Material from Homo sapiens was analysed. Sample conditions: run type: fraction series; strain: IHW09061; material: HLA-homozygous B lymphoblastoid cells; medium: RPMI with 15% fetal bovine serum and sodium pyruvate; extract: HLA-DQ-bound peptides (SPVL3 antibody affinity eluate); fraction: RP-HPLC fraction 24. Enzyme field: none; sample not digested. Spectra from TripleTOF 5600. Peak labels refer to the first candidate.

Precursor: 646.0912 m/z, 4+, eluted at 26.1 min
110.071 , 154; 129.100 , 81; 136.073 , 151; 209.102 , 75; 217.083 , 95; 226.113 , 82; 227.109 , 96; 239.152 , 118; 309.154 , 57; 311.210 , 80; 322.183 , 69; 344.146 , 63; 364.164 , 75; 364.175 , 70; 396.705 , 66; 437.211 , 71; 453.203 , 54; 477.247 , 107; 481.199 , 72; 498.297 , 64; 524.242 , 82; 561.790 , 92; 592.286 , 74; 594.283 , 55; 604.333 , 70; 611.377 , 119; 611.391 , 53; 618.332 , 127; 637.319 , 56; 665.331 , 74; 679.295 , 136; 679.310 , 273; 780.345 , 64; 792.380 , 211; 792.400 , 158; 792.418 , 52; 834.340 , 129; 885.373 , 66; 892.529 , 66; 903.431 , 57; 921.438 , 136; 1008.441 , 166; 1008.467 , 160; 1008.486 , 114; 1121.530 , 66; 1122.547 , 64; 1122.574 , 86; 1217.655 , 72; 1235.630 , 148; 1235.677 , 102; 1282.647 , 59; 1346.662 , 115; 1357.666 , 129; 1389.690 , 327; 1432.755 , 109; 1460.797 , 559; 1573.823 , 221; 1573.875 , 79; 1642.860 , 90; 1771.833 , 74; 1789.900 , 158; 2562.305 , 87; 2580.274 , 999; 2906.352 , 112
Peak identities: 364.18 [y3 +HAH]; 592.29 [y5 +DL]; 679.31 [y6 +S]; 227.11 [y6+++]; 792.40 [y7 +L]; 396.71 [y7++]; 921.44 [y8 +E]; 1008.47 [y9 +S]; 1346.66 [y13]; 892.53 [b8]; 1122.57 [b10 +DD]; 561.79 [b10++]; 1235.68 [b11 +L]; 618.33 [b11++]; 1460.80 [b14 +PGA]; 1573.88 [b15 +L]; 1789.90 [b17 +SE]; 209.10 [y2-H2O]; 903.43 [y8-H2O]; 1217.66 [b11-H2O]; 1642.86 [b16-H2O]; 322.18 [int(LHA)]; 344.15 [int(LDD)]; 437.21 [int(AVEH)]; 481.20 [int(HLDD)]; 110.07 [imm. H]
Candidate: LTKAVEHLDDLPGALSELSDLHAH
P(correct): 0.90
Mods: none | Chemical formula: C113H181N31O38 | Monoisotopic mass: 2580.3184 Da | Mass error: +6.7 ppm | Share of listed intensity explained: 40% | Bonds covered: 10 of 23 | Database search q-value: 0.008 | Species: Bos taurus